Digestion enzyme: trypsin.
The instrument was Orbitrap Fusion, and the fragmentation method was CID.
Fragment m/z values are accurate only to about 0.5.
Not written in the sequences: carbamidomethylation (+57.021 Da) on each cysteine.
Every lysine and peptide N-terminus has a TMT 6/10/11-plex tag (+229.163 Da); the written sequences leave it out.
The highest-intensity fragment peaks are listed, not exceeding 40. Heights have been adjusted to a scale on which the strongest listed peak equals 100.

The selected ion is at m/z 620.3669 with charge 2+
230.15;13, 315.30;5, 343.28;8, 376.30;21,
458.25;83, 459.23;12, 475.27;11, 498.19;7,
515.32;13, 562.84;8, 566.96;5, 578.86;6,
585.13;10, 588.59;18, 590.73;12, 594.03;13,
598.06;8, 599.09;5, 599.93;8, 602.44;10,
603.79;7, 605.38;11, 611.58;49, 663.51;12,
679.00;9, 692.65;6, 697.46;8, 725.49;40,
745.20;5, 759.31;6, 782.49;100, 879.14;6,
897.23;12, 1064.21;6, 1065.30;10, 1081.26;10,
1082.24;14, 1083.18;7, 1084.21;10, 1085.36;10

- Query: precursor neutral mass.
  1238.719 Da, where the mass equals 2 times (m/z − 1.00728).

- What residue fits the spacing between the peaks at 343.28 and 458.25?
  The gap equals 114.97 and corresponds to aspartate (D), which has a residue mass of 115.03.

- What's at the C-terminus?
  Arginine, symbol R.

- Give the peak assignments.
  m/z 315.30: a1
m/z 343.28: b1
m/z 458.25: b2
m/z 459.23: b2 isotope
m/z 515.32: y5 or b3
m/z 611.58: p-H2O 2+
m/z 697.46: a5
m/z 725.49: y7
m/z 782.49: y8

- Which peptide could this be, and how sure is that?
  - LDGPLPSGVR: 98%

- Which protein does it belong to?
  Nectin-4 (NECTIN4, Q96NY8), residues 285 to 294.

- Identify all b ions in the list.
  b1 and b2.

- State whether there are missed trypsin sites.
  The peptide contains none.